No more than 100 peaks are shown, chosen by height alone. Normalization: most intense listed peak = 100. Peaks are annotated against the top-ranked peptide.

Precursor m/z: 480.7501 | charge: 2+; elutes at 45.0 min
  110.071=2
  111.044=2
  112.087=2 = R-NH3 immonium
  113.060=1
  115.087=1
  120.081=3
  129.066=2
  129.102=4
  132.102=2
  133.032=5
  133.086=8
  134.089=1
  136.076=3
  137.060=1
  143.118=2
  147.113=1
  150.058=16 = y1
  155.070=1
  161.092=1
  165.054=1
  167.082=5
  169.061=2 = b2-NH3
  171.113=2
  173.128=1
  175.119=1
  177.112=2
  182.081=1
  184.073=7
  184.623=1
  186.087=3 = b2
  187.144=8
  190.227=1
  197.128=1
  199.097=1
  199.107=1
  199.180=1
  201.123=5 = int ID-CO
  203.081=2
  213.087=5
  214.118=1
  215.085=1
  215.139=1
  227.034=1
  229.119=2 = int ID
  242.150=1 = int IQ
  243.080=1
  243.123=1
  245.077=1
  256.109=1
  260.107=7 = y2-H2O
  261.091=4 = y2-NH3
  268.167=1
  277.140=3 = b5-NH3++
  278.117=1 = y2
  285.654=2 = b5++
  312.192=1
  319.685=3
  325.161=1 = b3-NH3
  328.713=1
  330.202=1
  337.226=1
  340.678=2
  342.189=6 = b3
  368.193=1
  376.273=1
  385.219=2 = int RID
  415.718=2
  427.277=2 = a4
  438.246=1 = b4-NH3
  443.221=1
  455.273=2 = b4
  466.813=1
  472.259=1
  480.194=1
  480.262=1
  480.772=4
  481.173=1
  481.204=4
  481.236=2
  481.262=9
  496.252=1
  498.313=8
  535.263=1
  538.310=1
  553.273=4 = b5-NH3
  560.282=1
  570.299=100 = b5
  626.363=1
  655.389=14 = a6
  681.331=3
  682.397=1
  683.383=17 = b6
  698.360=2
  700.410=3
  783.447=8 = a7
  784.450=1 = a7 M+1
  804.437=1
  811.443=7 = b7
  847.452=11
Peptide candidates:
* GQRIDIQM (confidence 99%)
PTMs: none | Theoretical neutral mass: 959.4859 Da | Error: -0.2 ppm | Matched intensity: 56% | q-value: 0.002 | Taxon: Homo sapiens | Precursor neutral mass: 959.486 Da

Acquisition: The material is from Homo sapiens. Experimental condition: material: lung tumor tissue; clinical group: non-small cell lung carcinoma; extract: MHC class I immunoprecipitation (W6/32), eluted peptides. No protease was added before measurement. Tandem mass spectra were obtained on orbitrap.